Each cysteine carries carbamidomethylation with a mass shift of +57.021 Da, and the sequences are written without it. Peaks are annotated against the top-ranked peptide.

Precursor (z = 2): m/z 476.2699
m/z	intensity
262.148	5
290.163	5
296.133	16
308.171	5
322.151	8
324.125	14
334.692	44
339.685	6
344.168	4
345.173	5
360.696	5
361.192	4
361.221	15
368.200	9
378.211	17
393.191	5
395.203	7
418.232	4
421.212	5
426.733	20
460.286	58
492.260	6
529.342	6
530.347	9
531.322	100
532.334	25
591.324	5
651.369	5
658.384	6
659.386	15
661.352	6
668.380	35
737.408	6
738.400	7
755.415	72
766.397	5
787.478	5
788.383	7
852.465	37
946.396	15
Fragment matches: y2 = 262.15 | y3 = 361.22 | y4 = 460.29 | y5 = 531.32 | y6 = 668.38 | y6^2+ = 334.69 | y7 = 755.42 | y7^2+ = 378.21 | y8 = 852.47 | y8^2+ = 426.73 | b4 = 421.21 | b5 = 492.26 | b6 = 591.32 | y7-H2O = 737.41 | y7-NH3 = 738.40 | y8-NH3^2+ = 418.23 | int SHA = 296.13 | int HAV = 308.17 | int PSH = 322.15 | int SHAV = 395.20
Rank 1: VPSHAVVSR
Confidence: 0.99
Other candidates: none close
Monoisotopic mass: 950.5298 Da; Error: -4.7 ppm; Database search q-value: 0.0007; Protein: Lactotransferrin (Ltf, P08071); Organism: Mus musculus; Precursor neutral mass: 950.525 Da

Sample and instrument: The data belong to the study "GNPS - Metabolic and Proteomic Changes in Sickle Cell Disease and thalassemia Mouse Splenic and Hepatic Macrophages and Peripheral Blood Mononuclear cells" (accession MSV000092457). The sample analysed here came from Mus musculus. Sample conditions: material: spleen macrophages; health: beta-thalassemia; genotype: Hbbth3/+ (heterozygous beta1/beta2 globin deletion). Digestion was done with trypsin. The peptides were measured on timsTOF Pro 2.